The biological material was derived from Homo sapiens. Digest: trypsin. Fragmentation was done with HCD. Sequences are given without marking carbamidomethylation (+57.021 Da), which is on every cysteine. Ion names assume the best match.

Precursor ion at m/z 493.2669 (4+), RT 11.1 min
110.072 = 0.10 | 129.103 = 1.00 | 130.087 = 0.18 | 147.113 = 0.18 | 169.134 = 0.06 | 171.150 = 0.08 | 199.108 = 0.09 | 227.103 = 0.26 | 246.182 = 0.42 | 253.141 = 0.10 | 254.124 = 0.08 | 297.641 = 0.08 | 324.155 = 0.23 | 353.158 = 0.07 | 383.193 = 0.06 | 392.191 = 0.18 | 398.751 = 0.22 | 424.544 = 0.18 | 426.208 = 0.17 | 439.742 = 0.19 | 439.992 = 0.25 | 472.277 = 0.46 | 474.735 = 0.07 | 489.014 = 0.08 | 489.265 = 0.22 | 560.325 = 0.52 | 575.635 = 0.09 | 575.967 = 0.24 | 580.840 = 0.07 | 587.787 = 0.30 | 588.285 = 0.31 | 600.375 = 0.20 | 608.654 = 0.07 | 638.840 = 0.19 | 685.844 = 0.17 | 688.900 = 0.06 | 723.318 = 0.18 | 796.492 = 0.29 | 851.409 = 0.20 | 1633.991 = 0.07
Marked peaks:
147.11: y1
246.18: y2
472.28: y4
600.38: y5
796.49: y7
398.75: y7^2
560.33: y10^2
688.90: y12^2
254.12: b4^2
297.64: b5^2
723.32: b6
851.41: b7
426.21: b7^2
474.74: b8^2
587.79: b10^2
392.19: b10^3
424.54: b11^3
685.84: b12^2
575.64: b15^3
608.65: b16^3
129.10: y1-H2O
130.09: y1-NH3
353.16: b6-H2O^2
489.01: parent-NH3^4
199.11: int. PE-CO
227.10: int. PE
324.16: int. PPE
110.07: immonium H
588.29: b10^2+i
ID: (+42.01)-GRHNSEKPPEPVKPEVK
Estimated probability: 99%
Also possible: none
Calculated monoisotopic mass: 1969.0381 Da | Error: +0.2 ppm | Taxon: Homo sapiens | Precursor neutral mass: 1969.038 Da